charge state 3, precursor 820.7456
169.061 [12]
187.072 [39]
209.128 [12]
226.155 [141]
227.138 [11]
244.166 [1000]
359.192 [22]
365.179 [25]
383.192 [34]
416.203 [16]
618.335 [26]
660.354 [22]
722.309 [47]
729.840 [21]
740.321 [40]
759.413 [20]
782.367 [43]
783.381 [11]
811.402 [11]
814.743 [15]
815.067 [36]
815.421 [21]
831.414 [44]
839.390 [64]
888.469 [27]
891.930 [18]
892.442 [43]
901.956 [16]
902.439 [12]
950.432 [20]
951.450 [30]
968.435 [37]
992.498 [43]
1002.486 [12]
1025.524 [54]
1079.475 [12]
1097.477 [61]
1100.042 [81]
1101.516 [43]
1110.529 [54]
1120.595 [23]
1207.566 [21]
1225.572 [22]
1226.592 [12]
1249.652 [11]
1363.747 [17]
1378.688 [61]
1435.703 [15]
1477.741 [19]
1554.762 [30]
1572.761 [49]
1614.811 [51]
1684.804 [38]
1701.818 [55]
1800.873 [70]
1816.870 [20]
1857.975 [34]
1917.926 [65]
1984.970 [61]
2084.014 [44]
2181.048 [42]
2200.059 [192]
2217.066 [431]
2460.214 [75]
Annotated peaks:
244.166: y2
359.192: y3
660.354: y6
888.469: y8
1025.524: y9
618.335: y11 2+
1363.747: y12
1857.975: y16
187.072: b2
740.321: b7
839.390: b8
968.435: b9
1097.477: b10
1225.572: b11
1435.703: b13
1572.761: b14
1701.818: b15
1800.873: b16
2217.066: b20
226.155: y2-H2O
227.138: y2-NH3
1120.595: y10-H2O
169.061: b2-H2O
383.192: b4-H2O
722.309: b7-H2O
950.432: b9-H2O
1079.475: b10-H2O
1207.566: b11-H2O
1554.762: b14-H2O
1684.804: b15-NH3
891.930: b16-H2O 2+
1984.970: b18-H2O
2084.014: b19-H2O
2200.059: b20-NH3
1100.042: b20-H2O 2+
814.743: p-H2O 3+
815.067: p-NH3 3+
2460.214: p
Match: EGITSDHVEEKPLHEVTTVDPK
Posterior probability: 99%
Mods: none | Calculated mass: 2459.2180 Da | Precursor error: -1.2 ppm | Backbone bonds with an ion: 13 of 21 | Protein: Ysc84 actin-binding domain-containing protein (BJF96_g4041, A0A2J8C6X9) | Position in protein: 252-273 | Organism: Verticillium dahliae

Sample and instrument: Material from Verticillium dahliae JR2 was analysed. Digest: trypsin. The mass spectrometer was Q Exactive HF. Note that fragments of known charge are reported as if singly charged.